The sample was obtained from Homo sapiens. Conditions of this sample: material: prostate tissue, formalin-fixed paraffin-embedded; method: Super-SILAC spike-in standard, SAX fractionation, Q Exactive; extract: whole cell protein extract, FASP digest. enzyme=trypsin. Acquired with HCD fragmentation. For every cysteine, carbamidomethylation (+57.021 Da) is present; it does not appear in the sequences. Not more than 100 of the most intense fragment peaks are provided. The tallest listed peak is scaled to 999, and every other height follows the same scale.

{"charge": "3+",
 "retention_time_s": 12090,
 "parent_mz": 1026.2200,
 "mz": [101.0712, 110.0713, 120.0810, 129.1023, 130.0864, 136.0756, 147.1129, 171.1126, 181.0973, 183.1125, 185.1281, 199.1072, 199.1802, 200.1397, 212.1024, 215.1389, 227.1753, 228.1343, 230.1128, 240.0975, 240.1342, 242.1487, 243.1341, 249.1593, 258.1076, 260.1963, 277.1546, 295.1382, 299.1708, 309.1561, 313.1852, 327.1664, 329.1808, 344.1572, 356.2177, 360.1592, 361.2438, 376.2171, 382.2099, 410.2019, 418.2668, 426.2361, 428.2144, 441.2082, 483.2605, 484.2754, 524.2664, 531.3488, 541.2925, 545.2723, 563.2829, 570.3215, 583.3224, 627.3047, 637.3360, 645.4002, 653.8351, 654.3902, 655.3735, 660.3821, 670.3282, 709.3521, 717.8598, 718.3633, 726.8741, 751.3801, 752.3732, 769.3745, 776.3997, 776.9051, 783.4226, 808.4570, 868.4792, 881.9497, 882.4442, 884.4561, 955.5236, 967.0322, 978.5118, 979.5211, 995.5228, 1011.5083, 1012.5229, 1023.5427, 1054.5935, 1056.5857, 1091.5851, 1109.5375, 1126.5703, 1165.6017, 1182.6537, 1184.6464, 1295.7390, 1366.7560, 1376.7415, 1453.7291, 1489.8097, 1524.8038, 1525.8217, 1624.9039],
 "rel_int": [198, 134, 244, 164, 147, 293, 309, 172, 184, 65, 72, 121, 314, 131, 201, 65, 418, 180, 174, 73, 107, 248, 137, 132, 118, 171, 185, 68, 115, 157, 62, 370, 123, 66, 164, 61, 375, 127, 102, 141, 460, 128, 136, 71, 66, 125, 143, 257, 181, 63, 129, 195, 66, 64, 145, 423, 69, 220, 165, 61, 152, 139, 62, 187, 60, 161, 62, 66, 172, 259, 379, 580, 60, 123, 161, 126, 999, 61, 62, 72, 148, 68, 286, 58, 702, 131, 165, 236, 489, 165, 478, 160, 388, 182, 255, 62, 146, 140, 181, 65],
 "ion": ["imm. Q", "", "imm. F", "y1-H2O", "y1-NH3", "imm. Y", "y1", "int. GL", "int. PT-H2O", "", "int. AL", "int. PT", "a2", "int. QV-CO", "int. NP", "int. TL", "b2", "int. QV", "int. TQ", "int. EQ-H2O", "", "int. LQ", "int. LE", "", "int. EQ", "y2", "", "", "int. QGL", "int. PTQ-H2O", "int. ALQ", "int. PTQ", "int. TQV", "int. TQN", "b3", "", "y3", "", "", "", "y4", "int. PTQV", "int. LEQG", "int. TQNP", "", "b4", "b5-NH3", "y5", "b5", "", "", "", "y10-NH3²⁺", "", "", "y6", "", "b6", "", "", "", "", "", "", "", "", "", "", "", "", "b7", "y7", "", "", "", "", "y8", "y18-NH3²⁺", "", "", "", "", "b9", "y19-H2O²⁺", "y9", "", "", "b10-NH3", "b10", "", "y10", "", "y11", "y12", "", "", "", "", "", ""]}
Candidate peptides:
#1 LLEQGLETQNPTQVGTALQVFYNLGTLK as its M+1 isotope	90%
Modified residues: none; Formula: C138H223N35O44; Calculated monoisotopic mass: 3074.6288 Da; Share of listed intensity explained: 69%; Source protein: Conserved oligomeric Golgi complex subunit 5 (COG5, Q9UP83); Residues: 246-273